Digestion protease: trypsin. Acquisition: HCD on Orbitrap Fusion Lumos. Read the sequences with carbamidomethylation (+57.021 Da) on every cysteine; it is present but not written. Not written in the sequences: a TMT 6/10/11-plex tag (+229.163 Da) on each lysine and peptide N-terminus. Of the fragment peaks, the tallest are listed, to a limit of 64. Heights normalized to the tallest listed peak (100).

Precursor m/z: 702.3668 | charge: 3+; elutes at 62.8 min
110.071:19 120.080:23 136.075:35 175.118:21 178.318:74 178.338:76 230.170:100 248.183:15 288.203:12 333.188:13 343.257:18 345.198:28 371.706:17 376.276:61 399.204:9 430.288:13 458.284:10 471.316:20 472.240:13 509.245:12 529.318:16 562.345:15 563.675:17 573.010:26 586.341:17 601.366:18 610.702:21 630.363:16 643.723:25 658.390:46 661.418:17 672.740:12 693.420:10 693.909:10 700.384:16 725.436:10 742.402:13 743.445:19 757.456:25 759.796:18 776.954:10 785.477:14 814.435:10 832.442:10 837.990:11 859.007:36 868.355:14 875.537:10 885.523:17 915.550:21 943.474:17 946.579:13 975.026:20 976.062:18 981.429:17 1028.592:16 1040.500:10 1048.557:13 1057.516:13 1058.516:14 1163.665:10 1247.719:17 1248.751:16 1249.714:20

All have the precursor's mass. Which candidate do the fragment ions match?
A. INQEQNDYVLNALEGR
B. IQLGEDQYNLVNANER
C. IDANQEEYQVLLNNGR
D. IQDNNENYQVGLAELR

Choose D, IQDNNENYQVGLAELR. Count the b and y ions that match: 2 for A, 3 for B, 5 for C and 13 for D.

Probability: 99%
Interpreted peaks: y1 at 175.118 | y2 at 288.203 | y5 at 601.366 | y6 at 658.390 | y7 at 757.456 | y8 at 885.523 | b1 at 343.257 | b2 at 471.316 | b3 at 586.341 | b4 at 700.384 | b5 at 814.435 | b6 at 943.474 | b7 at 1057.516 | b7-17 at 1040.500 | imm. Y at 136.075 | tag ion at 230.170 | b7+i at 1058.516
Probable second peptide in the scan: DIATIVADK [z=2] - y1 at 376.276 | b2 at 458.284 | b3 at 529.318 | y3 at 562.345 | y6 at 875.537 | y7 at 946.579 | b8 at 1028.592